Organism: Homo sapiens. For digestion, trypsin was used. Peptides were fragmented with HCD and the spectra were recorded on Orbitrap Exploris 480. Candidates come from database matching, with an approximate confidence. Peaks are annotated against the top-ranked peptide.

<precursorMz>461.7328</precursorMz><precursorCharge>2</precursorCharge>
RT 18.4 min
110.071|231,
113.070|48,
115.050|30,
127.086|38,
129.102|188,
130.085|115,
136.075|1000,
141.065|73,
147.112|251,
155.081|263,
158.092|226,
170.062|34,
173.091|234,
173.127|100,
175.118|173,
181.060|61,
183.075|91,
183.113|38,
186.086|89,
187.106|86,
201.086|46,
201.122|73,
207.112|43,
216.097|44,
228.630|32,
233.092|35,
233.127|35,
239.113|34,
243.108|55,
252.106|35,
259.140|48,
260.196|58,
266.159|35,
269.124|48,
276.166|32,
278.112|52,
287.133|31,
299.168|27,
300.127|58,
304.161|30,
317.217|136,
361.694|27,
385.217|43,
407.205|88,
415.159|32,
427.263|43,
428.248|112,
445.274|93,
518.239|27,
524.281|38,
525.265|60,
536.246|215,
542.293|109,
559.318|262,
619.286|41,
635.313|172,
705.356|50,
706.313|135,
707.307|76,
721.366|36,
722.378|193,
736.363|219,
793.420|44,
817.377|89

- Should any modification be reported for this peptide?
  No, there is none to report.

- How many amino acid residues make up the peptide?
  Number of residues: 8.

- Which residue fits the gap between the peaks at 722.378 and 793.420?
  The distance between the peaks is 71.042, which fits the residue mass of alanine (A), 71.037.

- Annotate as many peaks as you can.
  y1-H2O (129.102) | y1-NH3 (130.085) | immonium Y (136.075) | y1 (147.112) | internal QG-CO (158.092) | a2 (173.091) | b2-H2O (183.075) | internal QG (186.086) | b2 (201.086) | internal NQ (243.108) | y2 (260.196) | internal YN (278.112) | internal QGL (299.168) | internal NQG (300.127) | y3 (317.217) | y6^2 (361.694) | y4-H2O (427.263) | y4-NH3 (428.248) | y4 (445.274) | y5-NH3 (542.293) | y5 (559.318) | y6-NH3 (705.356) | y6 (722.378) | y7 (793.420)

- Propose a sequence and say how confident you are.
  * EAYNQGLK [99%]

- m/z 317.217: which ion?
  m/z 317.217 represents y3, namely the last 3 residues (GLK), charge 1+.

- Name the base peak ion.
  m/z 136.075, ion immonium Y, the immonium ion of tyrosine.